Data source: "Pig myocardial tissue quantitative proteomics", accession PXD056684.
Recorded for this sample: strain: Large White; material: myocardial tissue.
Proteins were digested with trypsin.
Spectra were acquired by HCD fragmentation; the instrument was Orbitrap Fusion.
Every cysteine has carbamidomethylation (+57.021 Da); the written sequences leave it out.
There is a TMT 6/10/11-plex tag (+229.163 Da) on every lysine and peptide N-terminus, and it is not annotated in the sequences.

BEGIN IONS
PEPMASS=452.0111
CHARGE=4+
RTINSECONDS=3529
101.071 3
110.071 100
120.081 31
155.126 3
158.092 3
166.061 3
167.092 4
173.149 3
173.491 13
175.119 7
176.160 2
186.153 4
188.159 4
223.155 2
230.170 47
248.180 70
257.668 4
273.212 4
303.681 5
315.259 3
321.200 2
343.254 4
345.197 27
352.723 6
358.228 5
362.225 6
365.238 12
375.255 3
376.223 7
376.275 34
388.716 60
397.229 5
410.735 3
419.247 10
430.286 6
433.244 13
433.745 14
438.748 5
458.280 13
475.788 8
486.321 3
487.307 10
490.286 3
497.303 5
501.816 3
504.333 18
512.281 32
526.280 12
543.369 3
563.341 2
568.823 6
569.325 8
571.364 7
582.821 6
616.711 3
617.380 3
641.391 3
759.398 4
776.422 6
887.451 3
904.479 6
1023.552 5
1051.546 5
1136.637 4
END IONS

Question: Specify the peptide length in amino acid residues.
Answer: 10 amino acid residues.

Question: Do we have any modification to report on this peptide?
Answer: No, there is none to report.

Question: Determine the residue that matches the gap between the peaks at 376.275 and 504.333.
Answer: Taking the difference yields 128.058, in agreement with glutamine (Q), residue mass 128.059.

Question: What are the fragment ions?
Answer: 110.071 imm. H, 388.716 b4^2, 230.170 whole tag, 376.275 y1, 120.081 imm. F, 504.333 y2, 526.280 b6^2, 487.307 y2-17, 904.479 b5, 582.821 b7^2, 776.422 b4, 497.303 b2-17, 358.228 b1, 1023.552 a6, 1051.546 b6, 759.398 b4-17, 257.668 b2^2, 641.391 y3, 887.451 b5-17, 101.071 imm. Q, 486.321 y2-18, 321.200 y3^2

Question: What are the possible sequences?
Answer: QRFDQFLHQK
Certainty: high
Could also be: none found

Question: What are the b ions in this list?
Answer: b1, b2, b4, b5, b6 and b7.

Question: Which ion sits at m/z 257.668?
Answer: mz=257.668; ion=b2^2; description=the first 2 residues (QR), charge 2+

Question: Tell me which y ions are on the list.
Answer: y1, y2 and y3.